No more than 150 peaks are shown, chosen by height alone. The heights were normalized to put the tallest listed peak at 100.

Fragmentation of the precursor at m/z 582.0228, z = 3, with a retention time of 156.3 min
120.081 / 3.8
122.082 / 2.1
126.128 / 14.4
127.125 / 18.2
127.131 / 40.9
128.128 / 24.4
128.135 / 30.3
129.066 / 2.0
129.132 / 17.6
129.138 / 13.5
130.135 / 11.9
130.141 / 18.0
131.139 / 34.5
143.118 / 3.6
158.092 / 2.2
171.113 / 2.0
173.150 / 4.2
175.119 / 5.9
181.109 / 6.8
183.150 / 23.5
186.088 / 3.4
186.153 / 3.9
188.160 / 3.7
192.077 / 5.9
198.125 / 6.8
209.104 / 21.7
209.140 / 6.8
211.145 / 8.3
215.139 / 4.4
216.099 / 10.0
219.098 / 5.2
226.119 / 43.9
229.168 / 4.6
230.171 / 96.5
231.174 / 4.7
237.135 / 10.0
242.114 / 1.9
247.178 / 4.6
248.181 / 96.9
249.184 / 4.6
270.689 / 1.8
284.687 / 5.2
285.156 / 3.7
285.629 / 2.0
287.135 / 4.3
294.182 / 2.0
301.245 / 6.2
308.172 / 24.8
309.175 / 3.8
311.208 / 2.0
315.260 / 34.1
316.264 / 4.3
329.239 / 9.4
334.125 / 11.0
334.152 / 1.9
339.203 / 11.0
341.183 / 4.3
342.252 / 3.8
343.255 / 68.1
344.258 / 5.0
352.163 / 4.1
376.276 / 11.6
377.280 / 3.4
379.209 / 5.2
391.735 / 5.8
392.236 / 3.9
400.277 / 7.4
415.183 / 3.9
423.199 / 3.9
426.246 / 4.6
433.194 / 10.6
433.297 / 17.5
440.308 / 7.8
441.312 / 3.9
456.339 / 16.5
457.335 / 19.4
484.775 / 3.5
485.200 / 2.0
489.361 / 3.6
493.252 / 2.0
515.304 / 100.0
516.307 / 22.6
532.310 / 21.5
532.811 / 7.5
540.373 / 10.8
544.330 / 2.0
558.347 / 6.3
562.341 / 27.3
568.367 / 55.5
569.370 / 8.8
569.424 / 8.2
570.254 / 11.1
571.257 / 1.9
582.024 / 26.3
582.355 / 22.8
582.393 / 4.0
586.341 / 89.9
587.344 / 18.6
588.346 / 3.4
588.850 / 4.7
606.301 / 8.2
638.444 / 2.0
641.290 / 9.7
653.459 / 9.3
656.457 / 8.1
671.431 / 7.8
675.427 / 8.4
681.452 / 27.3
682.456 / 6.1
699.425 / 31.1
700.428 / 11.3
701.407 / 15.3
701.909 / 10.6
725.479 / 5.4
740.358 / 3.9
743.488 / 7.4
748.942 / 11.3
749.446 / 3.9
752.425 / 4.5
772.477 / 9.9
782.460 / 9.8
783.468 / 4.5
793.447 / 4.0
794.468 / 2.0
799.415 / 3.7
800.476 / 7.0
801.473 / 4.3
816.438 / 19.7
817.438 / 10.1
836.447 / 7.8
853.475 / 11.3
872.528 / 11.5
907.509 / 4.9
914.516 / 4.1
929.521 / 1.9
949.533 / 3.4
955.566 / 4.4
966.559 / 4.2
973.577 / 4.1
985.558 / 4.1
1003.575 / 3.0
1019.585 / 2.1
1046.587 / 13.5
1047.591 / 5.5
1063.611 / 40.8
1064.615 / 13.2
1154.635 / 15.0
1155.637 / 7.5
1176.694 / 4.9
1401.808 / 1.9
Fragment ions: 126.13: tag reporter, 127.13: tag reporter, 127.13: tag reporter, 128.13: tag reporter, 128.14: tag reporter, 129.13: tag reporter, 129.14: tag reporter, 130.14: tag reporter, 130.14: tag reporter, 131.14: tag reporter, 158.09: y1-NH3, 175.12: y1, 230.17: intact tag, 231.17: intact tag iso1, 315.26: a1, 316.26: a1 iso1, 339.20: int(PQI), 343.26: b1, 344.26: b1 iso1, 440.31: b2, 441.31: b2 iso1, 532.31: y7(2+), 532.81: y7(2+) iso1, 540.37: a3, 568.37: b3, 569.37: b3 iso1, 582.02: parent(3+), 582.36: parent(3+) iso1, 588.85: y8(2+), 653.46: a4, 681.45: b4, 682.46: b4 iso1, 701.41: y10(2+), 701.91: y10(2+) iso1, 1046.59: y7-NH3, 1047.59: y7-NH3 iso1, 1063.61: y7, 1064.62: y7 iso1, 1176.69: y8, 1401.81: y10
ID: (+229.16)-LPQITEIGMK(+229.16)R
Conf.: 0.95
Next best: none
Formula: C72[13C]8H140N18[15N]2O20S | Share of listed intensity explained: 41% | From protein: Leucine-rich repeat-containing protein 31 (LRRC31, Q6UY01) | Organism: Homo sapiens | Observed mass: 1743.047 Da
Likely interfering peptide: (+229.16)-LLLSSETPIEGK(+229.16) (3+), giving 376.28: y1, 433.30: y2, 456.34: b2, 562.34: y3, 569.42: b3, 656.46: b4, 675.43: y4, 743.49: b5, 772.48: y5, 872.53: b6, 973.58: b7

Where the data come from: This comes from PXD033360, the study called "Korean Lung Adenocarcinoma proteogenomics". Species: Homo sapiens. Sample details: material: lung tissue; clinical group: never-smoker lung adenocarcinoma without EGFR or ALK alteration; extract: tryptic peptides, high-pH reversed-phase fraction, global proteome; fraction: 12. Protease: trypsin. Fragmentation: HCD; instrument: Q Exactive.